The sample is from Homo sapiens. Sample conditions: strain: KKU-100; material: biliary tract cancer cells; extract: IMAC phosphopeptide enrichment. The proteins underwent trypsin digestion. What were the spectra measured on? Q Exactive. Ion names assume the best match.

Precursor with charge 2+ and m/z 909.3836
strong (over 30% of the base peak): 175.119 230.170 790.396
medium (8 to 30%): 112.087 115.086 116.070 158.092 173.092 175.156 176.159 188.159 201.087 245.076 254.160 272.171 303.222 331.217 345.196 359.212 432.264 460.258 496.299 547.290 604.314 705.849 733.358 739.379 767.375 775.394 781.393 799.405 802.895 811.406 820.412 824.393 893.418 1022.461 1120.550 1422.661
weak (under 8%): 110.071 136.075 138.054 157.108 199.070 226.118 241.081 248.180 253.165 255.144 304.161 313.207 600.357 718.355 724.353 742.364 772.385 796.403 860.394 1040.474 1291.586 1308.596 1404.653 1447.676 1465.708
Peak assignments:
175.119  y(1)
331.217  b(1)
460.258  b(2)
547.290  b(3)
604.314  b(4)
767.375  b(5)
824.393  b(6)
1040.474  b(8)
157.108  y(1)-18
158.092  y(1)-17
313.207  y(2)-18
893.418  b(7)-18
1022.461  b(8)-18
303.222  a(1)
432.264  a(2)
739.379  a(5)
796.403  a(6)
860.394  p-98^2
112.087  imm. R-17
136.075  imm. Y
230.170  intact tag
Match: (tmt)-TESGYGSES(ph)S(ph)LRR - toss-up; alternatively (tmt)-TESGYGS(ph)ESS(ph)LRR - long shot; alternatively (tmt)-TESGYGS(ph)ES(ph)SLRR - long shot
Too few site-determining ions to place the modification firmly.
Source protein: Ceramide transfer protein (CERT1, Q9Y5P4); Position in protein: 117-129; Protein's organism: Homo sapiens; Precursor neutral mass: 1816.753 Da